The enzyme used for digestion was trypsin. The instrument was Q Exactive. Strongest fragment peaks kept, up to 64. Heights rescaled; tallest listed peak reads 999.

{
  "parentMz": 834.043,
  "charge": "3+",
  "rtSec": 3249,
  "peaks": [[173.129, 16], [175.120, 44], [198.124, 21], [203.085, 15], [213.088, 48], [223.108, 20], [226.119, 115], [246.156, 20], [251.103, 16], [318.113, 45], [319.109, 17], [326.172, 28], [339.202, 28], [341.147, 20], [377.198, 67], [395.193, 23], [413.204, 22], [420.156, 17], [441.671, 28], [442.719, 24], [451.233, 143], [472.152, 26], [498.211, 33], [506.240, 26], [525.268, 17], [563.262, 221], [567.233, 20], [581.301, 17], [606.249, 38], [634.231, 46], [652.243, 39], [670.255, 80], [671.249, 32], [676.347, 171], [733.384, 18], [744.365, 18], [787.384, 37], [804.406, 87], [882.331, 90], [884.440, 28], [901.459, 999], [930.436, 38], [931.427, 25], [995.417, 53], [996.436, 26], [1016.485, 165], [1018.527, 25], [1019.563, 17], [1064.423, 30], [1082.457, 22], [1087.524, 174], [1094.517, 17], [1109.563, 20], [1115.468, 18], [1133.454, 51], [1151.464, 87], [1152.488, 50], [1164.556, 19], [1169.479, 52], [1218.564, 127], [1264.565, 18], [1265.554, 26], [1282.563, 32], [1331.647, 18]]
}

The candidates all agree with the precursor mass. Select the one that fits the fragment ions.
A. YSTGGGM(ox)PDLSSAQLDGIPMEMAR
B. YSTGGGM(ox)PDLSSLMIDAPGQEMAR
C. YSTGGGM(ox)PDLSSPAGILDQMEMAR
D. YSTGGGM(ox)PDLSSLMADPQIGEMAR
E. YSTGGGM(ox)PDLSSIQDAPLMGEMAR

Best fit: D
Matches among the b and y ions: 11 for A, 14 for B, 11 for C, 20 for D and 14 for E.

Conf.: high, 99%
Peaks accounted for: y1 175.120; internal PQ-CO 198.124; internal MA 203.085; internal PD 213.088; a2 223.108; internal PQ 226.119; y2 246.156; b2 251.103; internal MAD 318.113; internal GGGM(ox) 319.109; internal PDL 326.172; internal PQI 339.202; internal DPQ 341.147; y3 377.198; internal PDLS 413.204; y8-NH3++ 442.719; y8++ 451.233; y4 506.240; internal PQIGE 525.268; y5 563.262; b7-CH4SO 606.249; b7-H2O 652.243; b7 670.255; y6 676.347; y7-NH3 787.384; y7 804.406; b9 882.331; y8-NH3 884.440; y8 901.459; b10 995.417; y9 1016.485; b11 1082.457; y10 1087.524; b12-H2O 1151.464; b12 1169.479; y11 1218.564; b13-H2O 1264.565; b13 1282.563; y12 1331.647